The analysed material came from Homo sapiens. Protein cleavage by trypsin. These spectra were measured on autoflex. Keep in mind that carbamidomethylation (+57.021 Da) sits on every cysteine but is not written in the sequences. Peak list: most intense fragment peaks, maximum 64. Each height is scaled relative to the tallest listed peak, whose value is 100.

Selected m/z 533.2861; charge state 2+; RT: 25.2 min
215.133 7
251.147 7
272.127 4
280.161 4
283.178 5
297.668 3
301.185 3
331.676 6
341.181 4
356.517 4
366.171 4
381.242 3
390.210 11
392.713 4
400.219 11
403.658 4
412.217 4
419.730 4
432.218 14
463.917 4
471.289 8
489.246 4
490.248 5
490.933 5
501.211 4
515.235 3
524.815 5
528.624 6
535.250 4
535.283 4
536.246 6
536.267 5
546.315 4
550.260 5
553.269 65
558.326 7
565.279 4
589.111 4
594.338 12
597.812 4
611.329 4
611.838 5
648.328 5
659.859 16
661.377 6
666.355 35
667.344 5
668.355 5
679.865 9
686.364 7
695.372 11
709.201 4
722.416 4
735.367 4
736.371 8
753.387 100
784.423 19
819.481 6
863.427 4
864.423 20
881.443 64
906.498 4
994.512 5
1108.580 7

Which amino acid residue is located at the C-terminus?
Arginine, written R.

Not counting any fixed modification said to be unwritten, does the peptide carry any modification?
No, nothing to report.

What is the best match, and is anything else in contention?
ALQSLYTNR
Conf.: 0.99

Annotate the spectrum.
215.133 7 ?
251.147 7 ?
272.127 4 ?
280.161 4 ?
283.178 5 ?
297.668 3 ?
301.185 3 ?
331.676 6 ?
341.181 4 ?
356.517 4 ?
366.171 4 ?
381.242 3 ?
390.210 11 y3
392.713 4 ?
400.219 11 b4
403.658 4 ?
412.217 4 ?
419.730 4 ?
432.218 14 y7-H2O++
463.917 4 ?
471.289 8 ?
489.246 4 y8-NH3++
490.248 5 ?
490.933 5 ?
501.211 4 ?
515.235 3 ?
524.815 5 ?
528.624 6 ?
535.250 4 ?
535.283 4 ?
536.246 6 y4-NH3
536.267 5 ?
546.315 4 ?
550.260 5 ?
553.269 65 y4
558.326 7 ?
565.279 4 ?
589.111 4 ?
594.338 12 ?
597.812 4 ?
611.329 4 ?
611.838 5 ?
648.328 5 ?
659.859 16 ?
661.377 6 ?
666.355 35 y5
667.344 5 ?
668.355 5 ?
679.865 9 ?
686.364 7 ?
695.372 11 ?
709.201 4 ?
722.416 4 ?
735.367 4 y6-H2O
736.371 8 y6-NH3
753.387 100 y6
784.423 19 ?
819.481 6 ?
863.427 4 y7-H2O
864.423 20 y7-NH3
881.443 64 y7
906.498 4 ?
994.512 5 ?
1108.580 7 ?

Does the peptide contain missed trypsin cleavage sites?
No missed cleavages.

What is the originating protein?
Cohesin subunit SA-1 (STAG1, Q8WVM7), residues 353 to 361.

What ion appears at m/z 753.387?
Identity of m/z 753.387: y6 - the last 6 residues (SLYTNR), charge 1+.